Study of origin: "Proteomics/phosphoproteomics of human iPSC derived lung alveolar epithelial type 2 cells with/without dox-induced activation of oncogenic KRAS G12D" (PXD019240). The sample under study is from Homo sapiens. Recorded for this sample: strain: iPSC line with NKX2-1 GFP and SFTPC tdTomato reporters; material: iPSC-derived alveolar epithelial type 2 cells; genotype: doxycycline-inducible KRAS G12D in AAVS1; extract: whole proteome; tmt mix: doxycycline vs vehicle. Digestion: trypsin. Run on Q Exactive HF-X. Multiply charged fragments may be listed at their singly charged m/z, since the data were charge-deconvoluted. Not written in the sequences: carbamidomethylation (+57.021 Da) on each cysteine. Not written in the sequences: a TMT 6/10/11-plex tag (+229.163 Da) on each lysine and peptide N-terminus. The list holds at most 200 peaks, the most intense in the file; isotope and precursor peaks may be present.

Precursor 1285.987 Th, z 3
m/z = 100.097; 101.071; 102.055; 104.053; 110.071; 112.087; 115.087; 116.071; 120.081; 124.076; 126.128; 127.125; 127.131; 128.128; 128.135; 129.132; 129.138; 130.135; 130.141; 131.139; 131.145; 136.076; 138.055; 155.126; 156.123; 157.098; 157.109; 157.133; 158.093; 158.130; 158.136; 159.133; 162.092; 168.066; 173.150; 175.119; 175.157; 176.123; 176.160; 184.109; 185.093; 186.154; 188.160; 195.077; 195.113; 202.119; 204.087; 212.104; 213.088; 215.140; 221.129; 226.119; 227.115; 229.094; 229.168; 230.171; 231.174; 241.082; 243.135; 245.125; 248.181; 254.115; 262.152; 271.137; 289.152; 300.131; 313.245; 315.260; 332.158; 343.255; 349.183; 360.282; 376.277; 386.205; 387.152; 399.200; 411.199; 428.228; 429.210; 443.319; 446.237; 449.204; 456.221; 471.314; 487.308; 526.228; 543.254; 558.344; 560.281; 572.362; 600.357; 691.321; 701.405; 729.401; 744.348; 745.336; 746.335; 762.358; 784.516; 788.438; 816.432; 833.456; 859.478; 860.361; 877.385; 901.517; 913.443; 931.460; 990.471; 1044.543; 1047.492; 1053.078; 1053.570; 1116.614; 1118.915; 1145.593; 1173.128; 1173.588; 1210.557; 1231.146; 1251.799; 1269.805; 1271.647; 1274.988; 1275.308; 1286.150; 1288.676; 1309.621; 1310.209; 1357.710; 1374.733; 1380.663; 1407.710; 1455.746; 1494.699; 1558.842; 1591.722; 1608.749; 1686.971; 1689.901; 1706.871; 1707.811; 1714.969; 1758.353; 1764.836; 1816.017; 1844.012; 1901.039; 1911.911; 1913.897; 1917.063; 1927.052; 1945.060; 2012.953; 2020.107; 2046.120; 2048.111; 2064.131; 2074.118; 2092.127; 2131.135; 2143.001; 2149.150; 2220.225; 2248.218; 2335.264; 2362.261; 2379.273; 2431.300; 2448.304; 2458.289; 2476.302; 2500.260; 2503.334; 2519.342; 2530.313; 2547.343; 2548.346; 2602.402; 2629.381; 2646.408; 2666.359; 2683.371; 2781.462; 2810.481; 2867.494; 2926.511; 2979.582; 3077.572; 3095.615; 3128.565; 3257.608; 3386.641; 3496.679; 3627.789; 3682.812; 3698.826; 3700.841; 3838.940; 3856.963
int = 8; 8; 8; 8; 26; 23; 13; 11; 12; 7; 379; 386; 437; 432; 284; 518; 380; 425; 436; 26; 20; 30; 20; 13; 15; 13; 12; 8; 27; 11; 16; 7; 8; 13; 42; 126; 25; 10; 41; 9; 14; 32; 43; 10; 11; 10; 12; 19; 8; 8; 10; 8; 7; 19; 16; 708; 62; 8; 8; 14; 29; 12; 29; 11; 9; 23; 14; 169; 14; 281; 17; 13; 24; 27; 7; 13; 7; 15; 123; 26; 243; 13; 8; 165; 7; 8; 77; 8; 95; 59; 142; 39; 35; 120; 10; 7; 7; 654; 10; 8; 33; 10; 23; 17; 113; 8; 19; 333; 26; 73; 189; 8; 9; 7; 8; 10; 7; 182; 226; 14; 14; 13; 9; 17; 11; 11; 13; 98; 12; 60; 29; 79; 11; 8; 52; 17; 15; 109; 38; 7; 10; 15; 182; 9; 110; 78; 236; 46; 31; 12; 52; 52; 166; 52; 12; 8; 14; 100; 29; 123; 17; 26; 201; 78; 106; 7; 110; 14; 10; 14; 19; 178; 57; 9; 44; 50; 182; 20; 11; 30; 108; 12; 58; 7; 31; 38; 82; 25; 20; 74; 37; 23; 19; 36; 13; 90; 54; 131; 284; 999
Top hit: LQEESDLELAKETFGVNNAVYGIDAMNPSSR
How sure: 0.99
Formula: C161[13C]8H269N41[15N]2O57S
Intensity explained: 79%
Bonds covered: 29 of 30
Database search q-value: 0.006
Source protein: Eukaryotic translation initiation factor 3 subunit J (EIF3J, O75822)
Protein positions: 123-153
Organism: Homo sapiens
Precursor neutral mass: 3854.939 Da
Order not shown by the fragments: L9-A10
Identified fragments: 101.07 is imm Q, 102.06 is imm E, 104.05 is imm M, 112.09 is imm R-17, 120.08 is imm F, 126.13 is tag reporter, 127.13 is tag reporter, 127.13 is tag reporter, 128.13 is tag reporter, 128.14 is tag reporter, 129.13 is tag reporter, 129.14 is tag reporter, 130.14 is tag reporter, 130.14 is tag reporter, 131.14 is tag reporter, 131.15 is tag reporter, 136.08 is imm Y, 157.10 is internal GV, 157.11 is y1-18, 158.09 is y1-17, 175.12 is y1, 176.12 is y1 iso1, 184.11 is internal NP-28, 185.09 is internal PS, 212.10 is internal NP, 215.14 is internal LE-28, 229.09 is internal NN, 230.17 is cleaved tag, 231.17 is cleaved tag iso1, 243.14 is internal LE, 245.13 is y2-17, 262.15 is y2, 300.13 is internal NNA, 315.26 is a1, 332.16 is y3-17, 343.26 is b1, 349.18 is y3, 387.15 is internal QEE, 399.20 is internal VNNA, 428.23 is y4-18, 429.21 is y4-17, 443.32 is a2, 446.24 is y4, 449.20 is internal YGID, 471.31 is b2, 487.31 is internal KE, 543.25 is y5-17, 558.34 is internal AKE, 560.28 is y5, 572.36 is a3, 600.36 is b3, 691.32 is y6, 701.41 is a4, 729.40 is b4, 744.35 is y7-18, 745.34 is y7-17, 762.36 is y7, 788.44 is a5, 816.43 is b5, 860.36 is y8-17, 877.39 is y8, 913.44 is b6-18, 931.46 is b6, 990.47 is y9, 1044.54 is b7, 1047.49 is y10, 1145.59 is a8, 1173.13 is b17-17^2, 1173.59 is b8, 1210.56 is y11, 1309.62 is y12, 1357.71 is b10, 1380.66 is y13, 1494.70 is y14, 1591.72 is y15-17, 1608.75 is y15, 1686.97 is a11, 1707.81 is y16, 1714.97 is b11, 1764.84 is y17, 1816.02 is a12, 1844.01 is b12, 1911.91 is y18, 1917.06 is a13, 1927.05 is b13-18, 1945.06 is b13, 2012.95 is y19, 2064.13 is a14, 2074.12 is b14-18, 2092.13 is b14, 2131.14 is b15-18, 2149.15 is b15, 2220.23 is a16, 2248.22 is b16, 2362.26 is b17, 2448.30 is a18, 2458.29 is b18-18, 2476.30 is b18, 2519.34 is a19, 2530.31 is b19-17, 2547.34 is b19, 2548.35 is b19 iso1, 2629.38 is b20-17, 2646.41 is b20, 2666.36 is y23-17, 2683.37 is y23, 2979.58 is b23, 3077.57 is b24-17, 3496.68 is y30-17